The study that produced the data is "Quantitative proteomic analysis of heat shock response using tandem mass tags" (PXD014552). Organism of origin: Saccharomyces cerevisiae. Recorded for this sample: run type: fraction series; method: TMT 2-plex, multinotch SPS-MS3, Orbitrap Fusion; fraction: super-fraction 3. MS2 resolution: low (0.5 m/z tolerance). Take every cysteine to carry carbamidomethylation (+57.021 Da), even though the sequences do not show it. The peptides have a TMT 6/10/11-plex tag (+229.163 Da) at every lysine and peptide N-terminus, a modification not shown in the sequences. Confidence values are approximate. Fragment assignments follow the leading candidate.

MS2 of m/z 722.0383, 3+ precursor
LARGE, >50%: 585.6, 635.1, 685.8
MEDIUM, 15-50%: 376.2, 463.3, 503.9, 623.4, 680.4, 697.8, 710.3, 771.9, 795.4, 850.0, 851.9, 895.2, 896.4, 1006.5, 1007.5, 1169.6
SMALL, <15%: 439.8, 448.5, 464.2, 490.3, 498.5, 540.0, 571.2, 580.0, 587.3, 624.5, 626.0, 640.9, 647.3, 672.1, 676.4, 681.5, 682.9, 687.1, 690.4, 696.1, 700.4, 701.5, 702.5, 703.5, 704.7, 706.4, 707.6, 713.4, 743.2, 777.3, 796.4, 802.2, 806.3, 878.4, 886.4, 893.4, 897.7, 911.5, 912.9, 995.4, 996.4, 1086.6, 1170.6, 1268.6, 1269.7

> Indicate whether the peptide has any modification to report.
Modifications to report: none.

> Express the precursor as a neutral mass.
2163.093 Da; that is (m/z − 1.00728) times 3.

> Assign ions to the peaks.
m/z 376.2: y1 +K
m/z 463.3: y2 +S
m/z 623.4: y3 +C
m/z 680.4: y4 +G
m/z 795.4: y5 +D
m/z 896.4: y6 +T
m/z 995.4: y7 +V
m/z 498.5: y7^2+
m/z 580.0: y8^2+ +Y
m/z 911.5: y14^2+
m/z 893.4: b6
m/z 1006.5: b7 +L
m/z 503.9: b7^2+
m/z 1169.6: b8 +Y
m/z 585.6: b8^2+
m/z 1268.6: b9 +V
m/z 635.1: b9^2+
m/z 685.8: b10^2+ +T
m/z 743.2: b11^2+ +D
m/z 851.9: b13^2+ +GC
m/z 895.2: b14^2+ +S
m/z 777.3: y5-H2O
m/z 878.4: y6-H2O
m/z 713.4: y11-H2O^2+
m/z 626.0: b9-H2O^2+
m/z 676.4: b10-H2O^2+
m/z 464.2: y2 iso1
m/z 624.5: y3 iso1
m/z 681.5: y4 iso1
m/z 796.4: y5 iso1
m/z 1007.5: b7 iso1
m/z 1170.6: b8 iso1
m/z 1269.7: b9 iso1

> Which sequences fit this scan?
IQSYDGLYVTDGCSK - 0.99

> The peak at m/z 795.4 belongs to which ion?
The peak at m/z 795.4 is the ion y5, which here means the last 5 residues (DGCSK), charge 1+.

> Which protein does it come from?
Ubiquinone biosynthesis monooxygenase COQ6, mitochondrial (COQ6, P53318), residues 108 to 122.